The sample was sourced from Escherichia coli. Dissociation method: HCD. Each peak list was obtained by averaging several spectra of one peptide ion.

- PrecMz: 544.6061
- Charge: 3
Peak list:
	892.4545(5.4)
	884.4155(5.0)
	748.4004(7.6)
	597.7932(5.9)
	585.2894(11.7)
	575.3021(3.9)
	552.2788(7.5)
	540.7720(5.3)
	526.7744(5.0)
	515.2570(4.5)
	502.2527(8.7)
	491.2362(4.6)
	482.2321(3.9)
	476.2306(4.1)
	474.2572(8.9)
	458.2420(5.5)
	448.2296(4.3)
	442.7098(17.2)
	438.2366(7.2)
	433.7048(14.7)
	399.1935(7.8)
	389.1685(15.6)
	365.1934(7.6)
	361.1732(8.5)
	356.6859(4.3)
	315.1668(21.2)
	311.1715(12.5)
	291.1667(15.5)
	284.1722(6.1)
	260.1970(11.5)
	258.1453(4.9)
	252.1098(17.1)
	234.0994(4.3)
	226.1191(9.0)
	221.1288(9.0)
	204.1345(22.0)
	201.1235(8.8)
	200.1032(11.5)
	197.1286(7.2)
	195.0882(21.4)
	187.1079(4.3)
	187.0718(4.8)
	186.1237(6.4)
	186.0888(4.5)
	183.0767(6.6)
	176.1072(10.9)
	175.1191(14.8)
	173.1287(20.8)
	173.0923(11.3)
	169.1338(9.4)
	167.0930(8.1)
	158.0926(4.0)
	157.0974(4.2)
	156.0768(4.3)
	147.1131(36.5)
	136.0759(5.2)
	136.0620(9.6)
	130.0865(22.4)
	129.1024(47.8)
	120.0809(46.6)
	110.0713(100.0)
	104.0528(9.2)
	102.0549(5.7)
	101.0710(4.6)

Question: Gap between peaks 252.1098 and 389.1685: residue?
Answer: The gap is 137.0587, which matches histidine (H), residue mass 137.0589.

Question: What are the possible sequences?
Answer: {"HGGHLTHGSPVNFSGK": 0.99}

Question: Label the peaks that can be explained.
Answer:
Imm-H	110.0713
Imm-F	120.0809
y1-18	129.1024
y1-17	130.0865
y1	147.1131
a2	167.0930
int PV-28	169.1338
y2-18	186.1237
y2-17	187.1079
b2	195.0882
int PV	197.1286
y2	204.1345
b3-18	234.0994
b3	252.1098
y3	291.1667
int PVN	311.1715
a4	361.1732
int GGHL	365.1934
b4	389.1685
b8(2+)	399.1935
b9-18(2+)	433.7048
y4	438.2366
b9(2+)	442.7098
int PVNF	458.2420
a5	474.2572
b10-18(2+)	482.2321
b10(2+)	491.2362
b5	502.2527
y10(2+)	515.2570
b11(2+)	540.7720
y5	552.2788
b6-18	585.2894
b12(2+)	597.7932
y7	748.4004
b9	884.4155
y9	892.4545

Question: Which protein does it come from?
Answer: Serine hydroxymethyltransferase (glyA, P0A825), residues 123 to 138.

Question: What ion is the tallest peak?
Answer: What appears at m/z 110.0713 is Imm-H, namely the immonium ion of histidine.

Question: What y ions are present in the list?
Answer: y1, y2, y3, y4, y5, y7, y9 and y10.

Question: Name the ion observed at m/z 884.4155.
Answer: The ion observed at m/z 884.4155 is b9. It represents the first 9 residues (HGGHLTHGS), charge 1+.